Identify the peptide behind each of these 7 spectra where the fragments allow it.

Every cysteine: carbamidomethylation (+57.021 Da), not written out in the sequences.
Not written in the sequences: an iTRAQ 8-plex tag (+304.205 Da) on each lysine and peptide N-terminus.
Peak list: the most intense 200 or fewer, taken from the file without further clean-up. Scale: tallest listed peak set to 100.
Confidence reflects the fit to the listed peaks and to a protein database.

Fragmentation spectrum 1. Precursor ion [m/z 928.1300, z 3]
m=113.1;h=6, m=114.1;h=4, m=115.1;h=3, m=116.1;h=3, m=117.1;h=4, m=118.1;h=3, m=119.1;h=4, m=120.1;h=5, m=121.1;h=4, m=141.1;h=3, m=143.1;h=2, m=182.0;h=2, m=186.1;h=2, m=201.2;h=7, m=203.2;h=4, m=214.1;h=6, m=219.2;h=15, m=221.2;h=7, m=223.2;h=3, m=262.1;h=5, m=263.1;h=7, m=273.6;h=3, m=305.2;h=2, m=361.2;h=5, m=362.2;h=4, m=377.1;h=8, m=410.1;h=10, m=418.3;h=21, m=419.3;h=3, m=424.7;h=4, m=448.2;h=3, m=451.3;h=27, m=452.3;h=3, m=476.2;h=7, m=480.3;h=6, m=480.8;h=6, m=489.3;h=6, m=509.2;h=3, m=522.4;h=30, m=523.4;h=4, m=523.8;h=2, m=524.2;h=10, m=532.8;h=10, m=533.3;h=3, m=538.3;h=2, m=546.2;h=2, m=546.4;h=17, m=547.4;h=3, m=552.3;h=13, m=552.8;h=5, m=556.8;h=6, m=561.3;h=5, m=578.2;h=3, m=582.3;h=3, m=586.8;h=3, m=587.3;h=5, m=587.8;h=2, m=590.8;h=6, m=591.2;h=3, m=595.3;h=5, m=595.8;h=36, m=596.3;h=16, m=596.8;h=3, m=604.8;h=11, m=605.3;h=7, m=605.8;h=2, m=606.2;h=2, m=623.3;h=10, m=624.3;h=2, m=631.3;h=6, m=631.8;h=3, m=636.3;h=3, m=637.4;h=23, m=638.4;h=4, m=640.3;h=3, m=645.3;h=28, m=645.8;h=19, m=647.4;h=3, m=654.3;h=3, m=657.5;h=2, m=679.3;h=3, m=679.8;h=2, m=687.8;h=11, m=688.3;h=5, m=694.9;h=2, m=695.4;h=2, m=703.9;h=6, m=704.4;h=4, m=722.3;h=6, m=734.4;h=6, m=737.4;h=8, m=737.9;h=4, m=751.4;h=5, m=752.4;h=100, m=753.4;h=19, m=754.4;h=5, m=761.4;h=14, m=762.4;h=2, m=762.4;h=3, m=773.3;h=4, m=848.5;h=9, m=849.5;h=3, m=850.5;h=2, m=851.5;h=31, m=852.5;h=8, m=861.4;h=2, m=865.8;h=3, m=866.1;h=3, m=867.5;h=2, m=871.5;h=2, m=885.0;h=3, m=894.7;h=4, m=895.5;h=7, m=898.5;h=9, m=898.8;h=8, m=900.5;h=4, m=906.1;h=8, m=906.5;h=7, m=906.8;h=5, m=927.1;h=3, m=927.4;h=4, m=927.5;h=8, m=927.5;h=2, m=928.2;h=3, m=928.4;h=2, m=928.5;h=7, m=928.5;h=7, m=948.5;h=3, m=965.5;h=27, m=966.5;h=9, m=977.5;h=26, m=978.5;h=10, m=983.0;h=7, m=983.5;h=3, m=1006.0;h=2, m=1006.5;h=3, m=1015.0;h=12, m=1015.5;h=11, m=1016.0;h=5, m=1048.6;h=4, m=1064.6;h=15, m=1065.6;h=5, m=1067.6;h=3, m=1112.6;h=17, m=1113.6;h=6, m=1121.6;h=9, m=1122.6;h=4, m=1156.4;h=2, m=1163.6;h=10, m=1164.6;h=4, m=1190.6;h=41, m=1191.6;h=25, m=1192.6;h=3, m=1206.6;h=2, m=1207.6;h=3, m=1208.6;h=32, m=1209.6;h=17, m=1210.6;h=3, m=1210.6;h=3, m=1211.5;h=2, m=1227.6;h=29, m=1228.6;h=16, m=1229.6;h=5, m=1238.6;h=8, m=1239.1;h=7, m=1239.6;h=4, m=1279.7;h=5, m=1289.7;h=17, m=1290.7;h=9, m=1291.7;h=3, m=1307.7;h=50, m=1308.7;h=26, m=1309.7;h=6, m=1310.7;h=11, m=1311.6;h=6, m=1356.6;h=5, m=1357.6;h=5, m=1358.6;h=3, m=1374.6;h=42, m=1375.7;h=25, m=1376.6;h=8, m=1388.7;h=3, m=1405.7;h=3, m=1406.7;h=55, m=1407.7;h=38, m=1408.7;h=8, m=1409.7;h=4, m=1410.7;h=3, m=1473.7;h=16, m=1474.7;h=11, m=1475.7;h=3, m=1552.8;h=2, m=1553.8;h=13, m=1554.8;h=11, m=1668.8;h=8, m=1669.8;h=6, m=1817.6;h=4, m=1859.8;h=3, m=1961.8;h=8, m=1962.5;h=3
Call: LSTVLM(+15.99)HCLVDLCS(+79.97)VSDK selected as M+1
Reliability: very likely
Alternative assignments: none close
Assignments: 451.3 (y(1) +K), 752.4 (y(4) +VSD), 1307.7 (y(8)), 1406.7 (y(9) +V), 703.9 (y(9)^2), 418.3 (b(1) +L), 965.5 (b(6)), 552.3 (b(7)^2 +H), 737.9 (b(10)^2 +CLV), 851.5 (b(12)^2 +DL), 1015.5 (b(14)^2 +CS(+79.97)), 636.3 (y(3)-NH3), 734.4 (y(4)-H2O), 1289.7 (y(8)-H2O), 605.3 (y(8)-H3PO4^2), 419.3 (b(1) 13C), 452.3 (y(1) 13C), 753.4 (y(4) 13C), 1290.7 (y(8)-H2O 13C), 1407.7 (y(9) 13C)

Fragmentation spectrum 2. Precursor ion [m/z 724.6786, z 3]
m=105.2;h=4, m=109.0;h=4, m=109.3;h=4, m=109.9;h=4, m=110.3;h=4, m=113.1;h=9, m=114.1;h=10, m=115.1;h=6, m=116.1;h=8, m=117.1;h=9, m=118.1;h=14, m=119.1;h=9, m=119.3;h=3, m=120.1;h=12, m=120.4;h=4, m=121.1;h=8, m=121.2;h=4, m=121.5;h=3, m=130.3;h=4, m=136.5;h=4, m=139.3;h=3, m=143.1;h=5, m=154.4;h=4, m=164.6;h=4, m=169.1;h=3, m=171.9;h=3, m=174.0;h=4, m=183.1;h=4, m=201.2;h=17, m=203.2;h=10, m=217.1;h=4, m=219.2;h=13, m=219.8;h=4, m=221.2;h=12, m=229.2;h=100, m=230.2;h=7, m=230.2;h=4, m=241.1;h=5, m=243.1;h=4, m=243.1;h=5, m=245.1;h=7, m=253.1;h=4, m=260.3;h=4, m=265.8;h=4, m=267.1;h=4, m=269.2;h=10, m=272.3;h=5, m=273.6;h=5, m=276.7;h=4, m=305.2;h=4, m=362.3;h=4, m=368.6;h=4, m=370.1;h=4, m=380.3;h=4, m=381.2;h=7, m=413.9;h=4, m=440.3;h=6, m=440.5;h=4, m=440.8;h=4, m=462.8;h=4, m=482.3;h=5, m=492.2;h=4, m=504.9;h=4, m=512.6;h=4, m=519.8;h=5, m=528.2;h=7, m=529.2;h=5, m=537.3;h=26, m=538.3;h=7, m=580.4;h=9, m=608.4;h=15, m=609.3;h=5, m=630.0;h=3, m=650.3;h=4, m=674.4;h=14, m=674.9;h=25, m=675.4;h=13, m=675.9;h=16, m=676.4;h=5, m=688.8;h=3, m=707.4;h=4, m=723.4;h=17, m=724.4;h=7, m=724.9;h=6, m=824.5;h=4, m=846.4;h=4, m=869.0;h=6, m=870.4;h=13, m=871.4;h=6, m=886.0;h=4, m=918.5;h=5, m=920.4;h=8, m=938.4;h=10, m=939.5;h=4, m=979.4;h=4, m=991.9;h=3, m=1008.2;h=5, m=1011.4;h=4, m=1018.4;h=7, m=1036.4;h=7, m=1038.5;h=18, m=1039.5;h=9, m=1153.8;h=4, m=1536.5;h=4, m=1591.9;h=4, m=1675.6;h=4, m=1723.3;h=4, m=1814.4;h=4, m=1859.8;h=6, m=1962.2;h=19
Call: YRKFVM(+15.99)DAGT(+79.97)T(+79.97)V
Reliability: toss-up
Alternative assignments: Y(+79.97)RKFVM(+15.99)DAGT(+79.97)TV (long shot); Y(+79.97)RKFVM(+15.99)DAGTT(+79.97)V (long shot)
Too few site-determining ions to place the modification firmly.
Assignments for the leading candidate: 537.3 (y(4)), 608.4 (y(5) +A), 870.4 (y(7) +M(+15.99)D), 201.2 (y(2)-H3PO4), 979.4 (b(11)-H3PO4^2), 440.5 (a(1)), 538.3 (y(4) 13C), 609.3 (y(5) 13C)

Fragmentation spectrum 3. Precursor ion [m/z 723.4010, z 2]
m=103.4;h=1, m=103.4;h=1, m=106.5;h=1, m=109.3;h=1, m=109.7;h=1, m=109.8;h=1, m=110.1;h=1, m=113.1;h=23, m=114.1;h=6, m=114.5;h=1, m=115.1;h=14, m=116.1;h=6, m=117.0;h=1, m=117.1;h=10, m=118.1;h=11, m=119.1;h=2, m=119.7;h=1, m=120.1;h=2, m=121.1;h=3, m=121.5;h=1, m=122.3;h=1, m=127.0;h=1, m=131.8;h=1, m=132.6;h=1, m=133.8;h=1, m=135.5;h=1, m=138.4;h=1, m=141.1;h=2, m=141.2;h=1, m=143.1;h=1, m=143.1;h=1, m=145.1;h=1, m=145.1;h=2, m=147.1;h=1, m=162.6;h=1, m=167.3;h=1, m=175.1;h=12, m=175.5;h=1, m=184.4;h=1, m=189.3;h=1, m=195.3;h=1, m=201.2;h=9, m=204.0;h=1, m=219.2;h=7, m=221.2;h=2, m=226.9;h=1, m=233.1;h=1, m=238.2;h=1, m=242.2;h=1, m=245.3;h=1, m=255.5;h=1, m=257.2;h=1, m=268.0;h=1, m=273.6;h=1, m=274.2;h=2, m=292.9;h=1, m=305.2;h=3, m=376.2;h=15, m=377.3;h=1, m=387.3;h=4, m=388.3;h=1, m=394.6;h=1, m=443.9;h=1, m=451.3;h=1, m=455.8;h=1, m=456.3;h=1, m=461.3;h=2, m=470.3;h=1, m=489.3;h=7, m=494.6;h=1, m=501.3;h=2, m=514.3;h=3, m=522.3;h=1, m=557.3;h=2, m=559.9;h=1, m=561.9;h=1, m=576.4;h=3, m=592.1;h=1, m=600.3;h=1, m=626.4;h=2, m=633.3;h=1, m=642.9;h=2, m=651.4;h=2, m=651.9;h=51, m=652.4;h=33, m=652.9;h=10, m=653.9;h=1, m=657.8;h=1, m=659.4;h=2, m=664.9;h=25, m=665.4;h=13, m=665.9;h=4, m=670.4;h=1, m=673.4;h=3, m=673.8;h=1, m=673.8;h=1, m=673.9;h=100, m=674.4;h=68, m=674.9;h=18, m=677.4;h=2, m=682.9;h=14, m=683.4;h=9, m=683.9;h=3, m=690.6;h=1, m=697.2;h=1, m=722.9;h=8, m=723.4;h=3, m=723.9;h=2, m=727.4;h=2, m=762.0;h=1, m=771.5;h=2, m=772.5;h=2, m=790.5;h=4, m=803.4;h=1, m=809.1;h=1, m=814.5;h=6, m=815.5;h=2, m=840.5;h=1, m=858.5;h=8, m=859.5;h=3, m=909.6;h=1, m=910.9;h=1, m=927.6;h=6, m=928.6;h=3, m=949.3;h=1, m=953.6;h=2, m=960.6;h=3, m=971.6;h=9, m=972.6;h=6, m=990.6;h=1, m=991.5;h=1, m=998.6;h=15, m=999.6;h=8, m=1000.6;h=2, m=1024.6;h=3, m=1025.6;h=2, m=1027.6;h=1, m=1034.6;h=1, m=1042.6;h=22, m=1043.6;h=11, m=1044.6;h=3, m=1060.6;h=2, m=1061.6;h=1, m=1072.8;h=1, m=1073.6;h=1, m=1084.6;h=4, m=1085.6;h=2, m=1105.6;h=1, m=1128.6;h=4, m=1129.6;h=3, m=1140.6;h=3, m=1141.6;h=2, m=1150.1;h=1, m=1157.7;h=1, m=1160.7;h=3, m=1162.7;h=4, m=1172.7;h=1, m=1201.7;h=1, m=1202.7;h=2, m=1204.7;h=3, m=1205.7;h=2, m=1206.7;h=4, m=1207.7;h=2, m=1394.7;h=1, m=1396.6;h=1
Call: no reliable match

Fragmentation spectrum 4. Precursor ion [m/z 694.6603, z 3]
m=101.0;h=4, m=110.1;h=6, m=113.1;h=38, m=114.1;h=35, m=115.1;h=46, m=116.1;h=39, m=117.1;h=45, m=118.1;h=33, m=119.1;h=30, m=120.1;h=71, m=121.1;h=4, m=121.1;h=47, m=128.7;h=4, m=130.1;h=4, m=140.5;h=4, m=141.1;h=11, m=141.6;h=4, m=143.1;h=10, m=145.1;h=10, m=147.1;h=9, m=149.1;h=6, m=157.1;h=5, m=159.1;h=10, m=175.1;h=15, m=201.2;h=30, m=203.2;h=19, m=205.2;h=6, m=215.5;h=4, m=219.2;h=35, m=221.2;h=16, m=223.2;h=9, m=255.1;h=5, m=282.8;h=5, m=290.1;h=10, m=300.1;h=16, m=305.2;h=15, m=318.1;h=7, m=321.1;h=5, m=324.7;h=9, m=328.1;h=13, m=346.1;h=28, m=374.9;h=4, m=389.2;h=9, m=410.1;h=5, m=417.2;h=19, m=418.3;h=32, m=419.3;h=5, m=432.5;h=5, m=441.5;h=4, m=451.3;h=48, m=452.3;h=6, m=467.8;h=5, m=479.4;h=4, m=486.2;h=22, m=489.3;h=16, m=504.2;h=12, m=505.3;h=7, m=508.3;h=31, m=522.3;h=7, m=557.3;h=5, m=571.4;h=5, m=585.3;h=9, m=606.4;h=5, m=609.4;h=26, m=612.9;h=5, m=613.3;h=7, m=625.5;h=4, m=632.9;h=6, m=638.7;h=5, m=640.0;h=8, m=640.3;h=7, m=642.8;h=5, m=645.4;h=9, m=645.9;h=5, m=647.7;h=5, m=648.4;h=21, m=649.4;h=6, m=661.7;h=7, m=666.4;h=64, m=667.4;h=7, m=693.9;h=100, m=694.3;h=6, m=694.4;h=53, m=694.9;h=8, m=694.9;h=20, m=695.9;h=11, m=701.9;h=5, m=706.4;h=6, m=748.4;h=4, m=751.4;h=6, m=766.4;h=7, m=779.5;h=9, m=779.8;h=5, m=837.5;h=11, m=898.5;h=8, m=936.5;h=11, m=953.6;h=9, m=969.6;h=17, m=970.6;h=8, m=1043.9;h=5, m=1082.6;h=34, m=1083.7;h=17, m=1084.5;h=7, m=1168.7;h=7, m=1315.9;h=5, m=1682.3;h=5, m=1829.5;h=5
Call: LT(+79.97)WVLDASCFDVDR selected as M+1
Reliability: near certain
Alternative assignments: none close
Assignments: 175.1 (y(1) +R), 290.1 (y(2) +D), 389.2 (y(3) +V), 504.2 (y(4) +D), 898.5 (y(7) +SCF), 418.3 (b(1) +L), 157.1 (y(1)-H2O), 640.0 (y(11)-H2O^2), 571.4 (a(2)), 969.6 (y(8) or a(5)), 661.7 (p-H3PO4^3), 159.1 (imm. W), 419.3 (b(1) 13C)

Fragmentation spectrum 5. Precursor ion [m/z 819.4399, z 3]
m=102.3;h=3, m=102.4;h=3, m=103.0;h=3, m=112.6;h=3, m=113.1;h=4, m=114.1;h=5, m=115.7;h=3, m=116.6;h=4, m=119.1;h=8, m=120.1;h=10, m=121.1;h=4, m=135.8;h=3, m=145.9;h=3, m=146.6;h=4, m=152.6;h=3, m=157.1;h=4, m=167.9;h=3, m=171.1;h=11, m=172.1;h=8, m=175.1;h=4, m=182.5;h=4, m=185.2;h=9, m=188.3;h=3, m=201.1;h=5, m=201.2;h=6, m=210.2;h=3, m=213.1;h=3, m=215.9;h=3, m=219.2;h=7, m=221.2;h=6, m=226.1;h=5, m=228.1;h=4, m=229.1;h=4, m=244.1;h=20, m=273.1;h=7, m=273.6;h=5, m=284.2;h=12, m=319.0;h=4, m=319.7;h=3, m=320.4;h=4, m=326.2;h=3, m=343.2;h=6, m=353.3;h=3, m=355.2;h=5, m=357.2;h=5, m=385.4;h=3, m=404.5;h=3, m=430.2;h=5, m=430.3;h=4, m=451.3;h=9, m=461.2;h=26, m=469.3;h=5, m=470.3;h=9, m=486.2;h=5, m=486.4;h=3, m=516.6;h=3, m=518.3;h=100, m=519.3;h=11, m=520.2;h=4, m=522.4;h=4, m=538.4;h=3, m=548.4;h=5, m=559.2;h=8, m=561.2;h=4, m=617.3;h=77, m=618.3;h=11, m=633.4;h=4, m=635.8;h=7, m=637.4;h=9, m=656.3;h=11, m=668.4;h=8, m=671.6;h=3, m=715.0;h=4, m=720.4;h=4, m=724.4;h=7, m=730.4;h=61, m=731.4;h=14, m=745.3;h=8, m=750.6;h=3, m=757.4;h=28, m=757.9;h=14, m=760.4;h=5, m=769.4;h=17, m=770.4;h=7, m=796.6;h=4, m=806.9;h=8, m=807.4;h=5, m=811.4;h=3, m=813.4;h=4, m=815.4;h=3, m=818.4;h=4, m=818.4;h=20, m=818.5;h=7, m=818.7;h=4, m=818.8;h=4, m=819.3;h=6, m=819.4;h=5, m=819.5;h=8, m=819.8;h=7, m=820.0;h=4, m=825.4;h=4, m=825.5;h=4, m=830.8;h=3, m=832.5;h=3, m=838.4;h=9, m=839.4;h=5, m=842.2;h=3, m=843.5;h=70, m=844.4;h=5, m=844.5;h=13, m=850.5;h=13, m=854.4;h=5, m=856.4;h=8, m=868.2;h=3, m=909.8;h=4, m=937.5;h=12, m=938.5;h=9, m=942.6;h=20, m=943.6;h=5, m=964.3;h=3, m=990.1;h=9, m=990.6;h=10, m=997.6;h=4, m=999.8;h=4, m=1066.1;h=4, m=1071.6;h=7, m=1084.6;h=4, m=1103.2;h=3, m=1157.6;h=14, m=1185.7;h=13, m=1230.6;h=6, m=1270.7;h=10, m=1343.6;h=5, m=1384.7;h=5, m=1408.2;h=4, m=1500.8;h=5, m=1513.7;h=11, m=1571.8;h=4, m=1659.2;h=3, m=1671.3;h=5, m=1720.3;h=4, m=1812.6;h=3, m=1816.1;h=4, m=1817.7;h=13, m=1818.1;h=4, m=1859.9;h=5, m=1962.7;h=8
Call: RRP(+15.99)SS(+79.97)PKVPES(+79.97)K
Reliability: toss-up
Alternative assignments: RRP(+15.99)S(+79.97)SPKVPES(+79.97)K (long shot); RRPS(+79.97)SP(+15.99)KVPES(+79.97)K (long shot)
Too few site-determining ions to place the modification firmly.
Assignments for the leading candidate: 451.3 (y(1) +K), 461.2 (b(1) +R), 617.3 (b(2) +R), 730.4 (b(3) +P(+15.99)), 1513.7 (b(7)), 757.4 (b(7)^2), 731.4 (b(3) 13C)

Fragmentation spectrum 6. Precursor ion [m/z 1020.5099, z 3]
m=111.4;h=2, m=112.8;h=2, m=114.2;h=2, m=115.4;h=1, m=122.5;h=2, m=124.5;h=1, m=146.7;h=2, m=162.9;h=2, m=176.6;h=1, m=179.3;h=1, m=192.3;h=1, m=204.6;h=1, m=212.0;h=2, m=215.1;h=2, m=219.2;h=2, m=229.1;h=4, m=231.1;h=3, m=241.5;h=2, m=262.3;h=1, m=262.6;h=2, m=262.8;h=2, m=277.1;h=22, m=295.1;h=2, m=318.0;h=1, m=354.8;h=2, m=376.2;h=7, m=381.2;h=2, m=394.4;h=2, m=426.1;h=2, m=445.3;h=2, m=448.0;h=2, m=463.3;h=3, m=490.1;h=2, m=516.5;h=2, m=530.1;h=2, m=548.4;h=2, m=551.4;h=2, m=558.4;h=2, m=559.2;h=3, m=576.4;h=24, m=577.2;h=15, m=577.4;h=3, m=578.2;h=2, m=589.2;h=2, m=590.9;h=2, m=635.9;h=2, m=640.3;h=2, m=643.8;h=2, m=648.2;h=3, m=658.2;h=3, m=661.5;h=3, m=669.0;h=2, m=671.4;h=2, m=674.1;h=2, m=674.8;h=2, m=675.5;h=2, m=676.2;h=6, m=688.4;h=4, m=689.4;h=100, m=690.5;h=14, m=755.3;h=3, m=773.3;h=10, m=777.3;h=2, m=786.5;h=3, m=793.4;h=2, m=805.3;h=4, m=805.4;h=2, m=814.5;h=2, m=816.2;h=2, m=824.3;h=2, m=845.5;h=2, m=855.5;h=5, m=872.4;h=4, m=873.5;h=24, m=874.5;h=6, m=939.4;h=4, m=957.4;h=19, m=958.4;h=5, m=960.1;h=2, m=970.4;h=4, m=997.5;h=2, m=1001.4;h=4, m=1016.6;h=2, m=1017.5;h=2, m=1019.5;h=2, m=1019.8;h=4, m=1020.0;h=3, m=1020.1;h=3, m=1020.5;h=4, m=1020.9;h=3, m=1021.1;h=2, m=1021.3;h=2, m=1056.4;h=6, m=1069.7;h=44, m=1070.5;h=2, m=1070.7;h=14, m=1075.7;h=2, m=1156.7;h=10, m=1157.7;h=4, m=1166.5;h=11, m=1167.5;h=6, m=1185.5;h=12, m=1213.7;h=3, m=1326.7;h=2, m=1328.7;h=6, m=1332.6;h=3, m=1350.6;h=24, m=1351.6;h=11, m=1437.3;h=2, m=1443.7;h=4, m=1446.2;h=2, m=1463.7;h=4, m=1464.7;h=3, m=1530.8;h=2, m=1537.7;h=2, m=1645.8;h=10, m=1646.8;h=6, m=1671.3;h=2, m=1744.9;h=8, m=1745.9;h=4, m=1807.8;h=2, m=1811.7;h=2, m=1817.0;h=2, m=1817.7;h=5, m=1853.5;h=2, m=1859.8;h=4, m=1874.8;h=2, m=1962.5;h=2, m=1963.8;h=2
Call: EYYQLRDVRES(+79.97)S(+79.97)PIGLLLSFPL
Reliability: long shot
Alternative assignments: EYYQLRDVRESS(+79.97)PIGLLLS(+79.97)FPL (long shot)
Too few site-determining ions to place the modification firmly.
Assignments for the leading candidate: 229.1 (y(2) +PL), 376.2 (y(3) +F), 463.3 (y(4) +S), 576.4 (y(5) +L), 689.4 (y(6) +L), 1069.7 (y(10)), 1001.4 (b(5)), 558.4 (y(5)-H2O), 690.5 (y(6) 13C)

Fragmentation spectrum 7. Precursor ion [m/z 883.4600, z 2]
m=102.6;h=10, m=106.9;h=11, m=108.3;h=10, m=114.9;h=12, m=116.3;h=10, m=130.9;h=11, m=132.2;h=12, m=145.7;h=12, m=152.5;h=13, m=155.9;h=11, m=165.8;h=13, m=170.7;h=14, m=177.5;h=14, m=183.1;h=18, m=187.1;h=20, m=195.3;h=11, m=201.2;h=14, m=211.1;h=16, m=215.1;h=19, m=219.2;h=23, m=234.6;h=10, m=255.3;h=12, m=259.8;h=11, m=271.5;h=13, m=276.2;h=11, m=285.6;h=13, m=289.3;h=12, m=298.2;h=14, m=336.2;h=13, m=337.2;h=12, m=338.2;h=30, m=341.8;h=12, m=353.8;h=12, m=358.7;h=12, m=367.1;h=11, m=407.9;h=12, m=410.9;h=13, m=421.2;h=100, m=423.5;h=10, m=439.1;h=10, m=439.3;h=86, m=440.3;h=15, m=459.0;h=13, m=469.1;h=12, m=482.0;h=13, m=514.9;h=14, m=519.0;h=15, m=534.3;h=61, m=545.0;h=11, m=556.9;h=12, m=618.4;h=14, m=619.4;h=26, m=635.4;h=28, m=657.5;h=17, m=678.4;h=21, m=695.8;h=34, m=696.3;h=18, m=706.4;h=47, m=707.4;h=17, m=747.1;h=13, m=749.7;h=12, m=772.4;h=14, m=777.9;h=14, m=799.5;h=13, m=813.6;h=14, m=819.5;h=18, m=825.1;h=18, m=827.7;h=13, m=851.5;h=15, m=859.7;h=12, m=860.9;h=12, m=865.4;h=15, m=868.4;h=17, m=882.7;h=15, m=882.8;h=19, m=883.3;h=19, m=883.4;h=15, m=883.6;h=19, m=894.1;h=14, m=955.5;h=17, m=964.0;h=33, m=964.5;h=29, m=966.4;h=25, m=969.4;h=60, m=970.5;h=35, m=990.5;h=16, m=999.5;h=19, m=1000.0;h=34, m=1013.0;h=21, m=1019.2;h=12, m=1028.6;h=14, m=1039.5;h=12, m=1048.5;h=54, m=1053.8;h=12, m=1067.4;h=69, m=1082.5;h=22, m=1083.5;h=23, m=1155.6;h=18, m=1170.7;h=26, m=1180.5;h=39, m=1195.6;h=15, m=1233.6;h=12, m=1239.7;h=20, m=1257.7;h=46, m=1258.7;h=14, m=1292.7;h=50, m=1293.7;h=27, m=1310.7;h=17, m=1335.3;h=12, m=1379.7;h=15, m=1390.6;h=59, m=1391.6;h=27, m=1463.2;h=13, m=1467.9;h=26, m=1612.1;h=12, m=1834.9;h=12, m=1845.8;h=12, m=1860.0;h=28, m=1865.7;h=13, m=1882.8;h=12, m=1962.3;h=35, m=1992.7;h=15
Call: APILSDS(+79.97)SCK
Reliability: likely
Alternative assignments: APILSDSS(+79.97)CK (long shot)
Too few site-determining ions to place the modification firmly.
Assignments for the leading candidate: 865.4 (y(4)), 1067.4 (y(6) +SD), 534.3 (y(6)^2), 1180.5 (y(7) +L), 1390.6 (y(9) +PI), 695.8 (y(9)^2), 1155.6 (b(8)), 969.4 (y(6)-H3PO4), 1082.5 (y(7)-H3PO4), 1195.6 (y(8)-H3PO4), 1292.7 (y(9)-H3PO4), 970.5 (y(6)-H3PO4 13C), 1391.6 (y(9) 13C)

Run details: Taxon: Phaeodactylum tricornutum. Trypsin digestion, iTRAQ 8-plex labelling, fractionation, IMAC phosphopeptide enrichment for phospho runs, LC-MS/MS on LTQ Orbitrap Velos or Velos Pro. Instrument for these spectra: LTQ Orbitrap Velos. The fragment scans are low resolution (about ±0.5 m/z).